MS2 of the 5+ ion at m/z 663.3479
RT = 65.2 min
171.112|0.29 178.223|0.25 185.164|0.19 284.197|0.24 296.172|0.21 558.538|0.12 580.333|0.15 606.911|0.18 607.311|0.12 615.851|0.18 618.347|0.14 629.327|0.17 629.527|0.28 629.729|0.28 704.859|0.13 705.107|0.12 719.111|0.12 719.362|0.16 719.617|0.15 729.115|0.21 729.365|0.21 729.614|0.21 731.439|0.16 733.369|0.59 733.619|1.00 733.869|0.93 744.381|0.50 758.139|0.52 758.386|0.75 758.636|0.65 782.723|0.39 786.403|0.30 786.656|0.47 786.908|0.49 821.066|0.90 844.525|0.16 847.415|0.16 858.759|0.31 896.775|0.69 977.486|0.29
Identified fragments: y22^3 = 821.066 | y24^3 = 896.775 | y20^3 = 744.381 | y21^3 = 782.723 | y23^3 = 858.759 | y25^3 = 977.486 | b2 = 171.112 | y27^5+i = 629.527 | y27^5+2i = 629.729 | b3 = 284.197 | y4^2 = 296.172 | y11^2 = 615.851 | y27^5 = 629.327 | y10^2 = 580.333
Top candidate: AVIVK[+114.0429]NIDDGTSDRPYSHALVAGIDRYPR (90%)
Modifications: a diglycine remnant of ubiquitin on K5
Mass error: +0.6 ppm
Matched intensity: 37%
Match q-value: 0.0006
Protein match: Large ribosomal subunit protein eL27 (RPL27, P61353)
Residues: 23-51
Residues the ladder does not order: A1-V2, G10-H18, L20-D25, R26-R29

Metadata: Sample source (organism): Homo sapiens. The sample: strain: HEK293T; material: cells; genotype: mysterin wild type overexpression; extract: K-ε-GG ubiquitin remnant peptide enrichment. Proteins were cut into peptides with trypsin. The instrument in this experiment was Orbitrap Fusion Lumos; ions were fragmented by HCD.